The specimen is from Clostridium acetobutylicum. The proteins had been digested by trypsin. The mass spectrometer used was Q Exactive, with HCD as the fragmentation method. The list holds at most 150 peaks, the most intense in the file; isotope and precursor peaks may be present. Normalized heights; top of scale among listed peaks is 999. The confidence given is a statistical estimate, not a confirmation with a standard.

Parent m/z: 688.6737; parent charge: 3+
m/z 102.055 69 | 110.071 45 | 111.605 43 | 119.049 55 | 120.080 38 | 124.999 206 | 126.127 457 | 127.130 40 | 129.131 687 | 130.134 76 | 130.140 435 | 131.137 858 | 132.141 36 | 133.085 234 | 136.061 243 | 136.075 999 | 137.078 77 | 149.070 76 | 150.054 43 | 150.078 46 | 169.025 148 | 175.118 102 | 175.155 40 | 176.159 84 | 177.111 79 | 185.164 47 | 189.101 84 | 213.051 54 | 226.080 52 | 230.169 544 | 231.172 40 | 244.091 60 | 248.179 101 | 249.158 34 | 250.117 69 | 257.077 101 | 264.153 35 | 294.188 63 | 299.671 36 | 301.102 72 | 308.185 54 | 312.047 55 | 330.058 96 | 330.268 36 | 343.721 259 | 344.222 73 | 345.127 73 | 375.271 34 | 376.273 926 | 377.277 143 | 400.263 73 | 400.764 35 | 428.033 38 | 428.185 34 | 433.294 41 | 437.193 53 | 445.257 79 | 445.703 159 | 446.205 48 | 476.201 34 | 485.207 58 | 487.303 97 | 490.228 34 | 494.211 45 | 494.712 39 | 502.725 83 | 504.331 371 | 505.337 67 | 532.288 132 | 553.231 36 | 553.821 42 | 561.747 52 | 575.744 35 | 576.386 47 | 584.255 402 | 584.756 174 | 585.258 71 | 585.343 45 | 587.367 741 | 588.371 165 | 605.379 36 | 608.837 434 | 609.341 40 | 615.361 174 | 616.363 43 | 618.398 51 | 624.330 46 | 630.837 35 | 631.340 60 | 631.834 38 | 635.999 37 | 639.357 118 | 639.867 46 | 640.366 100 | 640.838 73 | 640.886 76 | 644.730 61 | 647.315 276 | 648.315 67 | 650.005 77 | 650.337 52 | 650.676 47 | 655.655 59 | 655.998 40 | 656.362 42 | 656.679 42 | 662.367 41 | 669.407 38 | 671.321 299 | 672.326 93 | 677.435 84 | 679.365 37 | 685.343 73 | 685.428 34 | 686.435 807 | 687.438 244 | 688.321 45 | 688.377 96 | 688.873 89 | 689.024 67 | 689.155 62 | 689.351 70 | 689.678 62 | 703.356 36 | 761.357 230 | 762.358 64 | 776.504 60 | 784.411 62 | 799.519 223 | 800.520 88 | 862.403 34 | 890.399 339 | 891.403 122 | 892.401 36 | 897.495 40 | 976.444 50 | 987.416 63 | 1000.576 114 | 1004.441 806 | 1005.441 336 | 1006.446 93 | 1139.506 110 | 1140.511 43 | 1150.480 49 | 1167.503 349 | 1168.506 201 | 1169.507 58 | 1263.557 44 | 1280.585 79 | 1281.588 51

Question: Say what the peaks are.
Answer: 376.27 (y1 +K[+229.1629]), 504.33 (y2 +Q), 685.34 (y3 +T[+79.9663]), 784.41 (y4 +V), 897.50 (y5 +I), 445.26 (b2 +[+229.1629]-NT), 532.29 (b3 +S), 647.32 (b4 +D), 761.36 (b5 +N), 890.40 (b6 +E), 1004.44 (b7 +N), 1167.50 (b8 +Y), 1280.59 (b9 +I), 487.30 (y2-NH3), 587.37 (y3-H3PO4), 294.19 (y3-H3PO4^2+), 686.44 (y4-H3PO4), 343.72 (y4-H3PO4^2+), 799.52 (y5-H3PO4), 400.26 (y5-H3PO4^2+), 987.42 (b7-NH3), 1150.48 (b8-NH3), 1263.56 (b9-NH3), 862.40 (a6), 976.44 (a7), 1139.51 (a8), 226.08 (int NE-H2O), 244.09 (int NE), 102.06 (Imm-E), 136.08 (Imm-Y), 230.17 (whole tag), 126.13 (reporter ion), 127.13 (reporter ion), 129.13 (reporter ion), 130.13 (reporter ion), 130.14 (reporter ion), 131.14 (reporter ion), 132.14 (reporter ion isotope), 137.08 (Imm-Y isotope), 231.17 (whole tag isotope), 344.22 (y4-H3PO4^2+ isotope), 377.28 (y1 isotope), 400.76 (y5-H3PO4^2+ isotope), 505.34 (y2 isotope), 588.37 (y3-H3PO4 isotope), 648.32 (b4 isotope), 687.44 (y4-H3PO4 isotope), 762.36 (b5 isotope), 800.52 (y5-H3PO4 isotope), 891.40 (b6 isotope), 892.40 (b6 2nd isotope), 1005.44 (b7 isotope), 1006.45 (b7 2nd isotope), 1140.51 (a8 isotope), 1168.51 (b8 isotope), 1169.51 (b8 2nd isotope), 1281.59 (b9 isotope)

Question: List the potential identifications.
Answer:
1) [+229.1629]-NTSDNENYIVT[+79.9663]QK[+229.1629] | 99%

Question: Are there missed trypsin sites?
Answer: The peptide contains none.

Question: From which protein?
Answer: ATPases with chaperone activity clpC, two ATP-binding domain (clpC, Q97EC4), residues 466 to 478.

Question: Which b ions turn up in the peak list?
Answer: b2, b3, b4, b5, b6, b7, b8 and b9.

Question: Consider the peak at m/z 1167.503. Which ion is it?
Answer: The signal at m/z 1167.503 is annotated b8: the first 8 residues (NTSDNENY), charge 1+.